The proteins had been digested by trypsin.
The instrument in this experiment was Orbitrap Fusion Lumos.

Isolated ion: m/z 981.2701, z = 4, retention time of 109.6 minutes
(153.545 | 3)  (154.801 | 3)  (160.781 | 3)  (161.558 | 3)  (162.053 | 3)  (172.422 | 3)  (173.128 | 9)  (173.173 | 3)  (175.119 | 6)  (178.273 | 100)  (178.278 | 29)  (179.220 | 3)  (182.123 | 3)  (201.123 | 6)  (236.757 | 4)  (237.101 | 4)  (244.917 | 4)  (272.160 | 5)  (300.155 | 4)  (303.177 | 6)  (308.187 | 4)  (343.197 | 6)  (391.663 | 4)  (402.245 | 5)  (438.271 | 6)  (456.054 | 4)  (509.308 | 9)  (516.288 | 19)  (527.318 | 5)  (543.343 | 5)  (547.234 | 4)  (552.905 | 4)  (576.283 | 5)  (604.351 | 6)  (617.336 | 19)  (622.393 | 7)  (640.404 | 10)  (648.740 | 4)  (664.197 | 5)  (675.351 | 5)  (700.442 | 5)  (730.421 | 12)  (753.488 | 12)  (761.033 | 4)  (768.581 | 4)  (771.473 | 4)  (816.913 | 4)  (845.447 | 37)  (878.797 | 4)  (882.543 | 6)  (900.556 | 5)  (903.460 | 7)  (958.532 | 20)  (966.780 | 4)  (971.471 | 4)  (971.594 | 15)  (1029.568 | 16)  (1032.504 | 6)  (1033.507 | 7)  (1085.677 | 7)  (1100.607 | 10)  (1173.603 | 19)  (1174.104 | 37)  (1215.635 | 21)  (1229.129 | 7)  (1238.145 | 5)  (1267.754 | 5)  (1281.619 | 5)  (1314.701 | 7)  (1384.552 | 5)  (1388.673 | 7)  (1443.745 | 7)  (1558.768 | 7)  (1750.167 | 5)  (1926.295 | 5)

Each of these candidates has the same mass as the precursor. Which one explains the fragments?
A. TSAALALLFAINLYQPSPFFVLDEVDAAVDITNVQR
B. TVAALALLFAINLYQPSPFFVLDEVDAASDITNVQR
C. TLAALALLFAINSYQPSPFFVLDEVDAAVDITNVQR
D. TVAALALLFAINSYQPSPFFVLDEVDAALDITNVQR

Answer: D (TVAALALLFAINSYQPSPFFVLDEVDAALDITNVQR). Count the b and y ions that match: 7 for A, 15 for B, 7 for C and 23 for D.

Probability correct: 0.99
Peak labels: a2 at 173.128; y1 at 175.119; b2 at 201.123; b3 at 272.160; int. ALD at 300.155; y2 at 303.177; b4 at 343.197; y3 at 402.245; b5-H2O at 438.271; b6-H2O at 509.308; y4 at 516.288; b6 at 527.318; int. PSPFF at 576.283; int. PFFVL at 604.351; y5 at 617.336; b7-H2O at 622.393; b7 at 640.404; int. PSPFFV at 675.351; y6 at 730.421; b8 at 753.488; y7 at 845.447; b9-H2O at 882.543; b9 at 900.556; y8 at 958.532; b10 at 971.594; y9 at 1029.568; y10 at 1100.607; y21++ at 1173.603; y21++ isotope at 1174.104; y11 at 1215.635; y22-NH3++ at 1229.129; y12 at 1314.701; y13 at 1443.745; y14 at 1558.768